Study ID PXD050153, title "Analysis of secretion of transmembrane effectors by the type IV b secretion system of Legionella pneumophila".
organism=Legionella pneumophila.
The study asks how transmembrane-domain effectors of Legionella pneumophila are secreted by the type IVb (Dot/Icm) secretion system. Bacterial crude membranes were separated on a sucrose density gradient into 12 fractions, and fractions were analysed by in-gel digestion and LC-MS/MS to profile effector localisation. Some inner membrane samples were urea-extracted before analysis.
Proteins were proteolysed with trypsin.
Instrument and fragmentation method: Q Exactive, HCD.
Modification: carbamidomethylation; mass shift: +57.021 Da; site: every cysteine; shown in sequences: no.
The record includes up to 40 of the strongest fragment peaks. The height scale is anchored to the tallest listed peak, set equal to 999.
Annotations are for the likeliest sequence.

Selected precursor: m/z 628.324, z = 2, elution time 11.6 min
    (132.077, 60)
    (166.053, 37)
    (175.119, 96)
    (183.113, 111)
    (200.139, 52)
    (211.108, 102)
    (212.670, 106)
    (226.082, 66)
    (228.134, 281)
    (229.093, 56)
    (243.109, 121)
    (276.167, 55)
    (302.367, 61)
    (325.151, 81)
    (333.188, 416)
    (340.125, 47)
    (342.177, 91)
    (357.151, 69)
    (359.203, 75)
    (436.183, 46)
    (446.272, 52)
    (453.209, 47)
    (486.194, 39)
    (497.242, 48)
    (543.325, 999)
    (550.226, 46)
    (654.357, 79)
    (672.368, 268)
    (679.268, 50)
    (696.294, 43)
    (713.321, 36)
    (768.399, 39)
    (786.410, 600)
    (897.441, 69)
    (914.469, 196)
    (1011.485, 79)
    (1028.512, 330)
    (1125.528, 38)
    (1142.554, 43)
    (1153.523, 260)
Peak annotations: 175.12 (y1 +R) | 276.17 (y2 +T) | 333.19 (y3 +G) | 446.27 (y4 +I) | 543.33 (y5 +P) | 672.37 (y6 +E) | 786.41 (y7 +N) | 914.47 (y8 +Q) | 1028.51 (y9 +N) | 1142.55 (y10 +N) | 228.13 (b2 +LN) | 342.18 (b3 +N) | 713.32 (b6 +QNE) | 654.36 (y6-18) | 768.40 (y7-18) | 897.44 (y8-17) | 1011.49 (y9-17) | 1125.53 (y10-17) | 211.11 (b2-17) | 325.15 (b3-17) | 453.21 (b4-17) | 696.29 (b6-17) | 200.14 (a2) | 229.09 (int(NN)) | 243.11 (int(NQ)) | 357.15 (int(NNQ)) | 486.19 (int(NQNE))
Potential peptides:
  LNNQNEPIGTR - 99%
Elemental formula: C51H86N18O19
Bonds covered: 10 of 10
Source protein: Large ribosomal subunit protein uL14 (rplN, Q5ZYN3)
Location: 87-97
Protein's organism: Legionella pneumophila
Order not shown by the fragments: none